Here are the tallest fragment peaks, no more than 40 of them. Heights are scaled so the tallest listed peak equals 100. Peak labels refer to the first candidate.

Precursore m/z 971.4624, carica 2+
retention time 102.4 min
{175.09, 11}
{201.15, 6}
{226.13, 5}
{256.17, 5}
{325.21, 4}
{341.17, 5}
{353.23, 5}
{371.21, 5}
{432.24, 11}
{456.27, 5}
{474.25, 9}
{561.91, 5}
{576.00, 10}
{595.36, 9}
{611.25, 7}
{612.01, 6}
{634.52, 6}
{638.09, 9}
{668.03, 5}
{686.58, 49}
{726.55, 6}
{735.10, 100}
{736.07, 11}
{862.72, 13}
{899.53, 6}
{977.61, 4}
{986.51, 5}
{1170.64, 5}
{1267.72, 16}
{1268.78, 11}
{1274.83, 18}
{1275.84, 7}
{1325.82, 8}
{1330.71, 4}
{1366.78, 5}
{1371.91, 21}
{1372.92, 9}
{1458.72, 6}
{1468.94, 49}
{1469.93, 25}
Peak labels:
175.09 → y1
353.23 → b3-H2O
371.21 → b3
432.24 → y3
456.27 → a4
595.36 → y4 or b5-NH3
986.51 → y7
1170.64 → y9
1458.72 → y11
Ranked matches:
- EQLLQC[+57.0215]ALDYLYPC[+57.0215]R, 0.90
Mods: carbamidomethylation on C6 and carbamidomethylation on C14 | Molecular formula: C85H132N22O26S2 | Monoisotopic mass: 1940.9125 Da | Backbone bonds with an ion: 6 of 14 | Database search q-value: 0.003 | From protein: Variable surface lipoprotein (TGME49_306350, S8EVK4) | Protein positions: 150-164 | Measured neutral mass: 1940.910 Da | Order taken from the database: E1-L3, Q5-C6, A7-L8, D9-Y12, P13-C14

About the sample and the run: The sample material stems from Toxoplasma gondii. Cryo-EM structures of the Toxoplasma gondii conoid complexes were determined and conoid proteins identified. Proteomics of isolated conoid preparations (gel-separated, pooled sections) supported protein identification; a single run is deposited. Enzyme used for proteolysis: trypsin. The peptides were measured on Orbitrap Eclipse. The fragment scans are low resolution (about ±0.5 m/z).